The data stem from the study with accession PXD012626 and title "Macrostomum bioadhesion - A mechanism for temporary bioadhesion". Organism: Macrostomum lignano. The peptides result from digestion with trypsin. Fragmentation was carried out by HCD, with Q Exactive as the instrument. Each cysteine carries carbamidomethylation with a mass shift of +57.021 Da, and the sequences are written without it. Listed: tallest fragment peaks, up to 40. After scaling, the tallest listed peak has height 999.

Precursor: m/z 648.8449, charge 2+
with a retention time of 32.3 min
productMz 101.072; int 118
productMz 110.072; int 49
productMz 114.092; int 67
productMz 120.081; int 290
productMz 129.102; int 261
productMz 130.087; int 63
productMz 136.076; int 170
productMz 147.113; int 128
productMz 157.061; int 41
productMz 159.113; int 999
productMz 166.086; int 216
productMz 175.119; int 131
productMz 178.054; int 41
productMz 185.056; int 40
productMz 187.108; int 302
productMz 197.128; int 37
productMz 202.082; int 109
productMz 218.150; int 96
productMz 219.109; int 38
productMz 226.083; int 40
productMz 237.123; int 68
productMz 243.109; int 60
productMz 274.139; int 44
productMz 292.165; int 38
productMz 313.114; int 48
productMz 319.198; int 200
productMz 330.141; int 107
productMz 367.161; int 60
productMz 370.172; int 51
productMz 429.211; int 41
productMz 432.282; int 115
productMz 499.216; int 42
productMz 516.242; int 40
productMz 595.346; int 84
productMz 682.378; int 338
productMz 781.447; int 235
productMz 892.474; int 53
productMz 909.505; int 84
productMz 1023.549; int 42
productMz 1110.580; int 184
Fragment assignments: {"y1": 147.113, "y2": 218.150, "y3": 319.198, "y4": 432.282, "y5": 595.346, "y6": 682.378, "y7": 781.447, "y8": 909.505, "y9": 1023.549, "y10": 1110.580, "b2": 187.108, "b3": 274.139, "b5": 516.242, "y1-H2O": 129.102, "y1-NH3": 130.087, "y8-NH3": 892.474, "b4-H2O": 370.172, "b5-NH3": 499.216, "a2": 159.113, "internal SN": 202.082, "internal NQ": 243.109, "internal SNQ": 330.141, "internal VSNQ": 429.211, "immonium Q": 101.072, "immonium Y": 136.076}
Likeliest peptide: SVSNQVSYLTAK
Est. probability: 99%
Other candidates: -
Modified residues: none
Error: +2.4 ppm
Backbone bonds with an ion: 10 of 11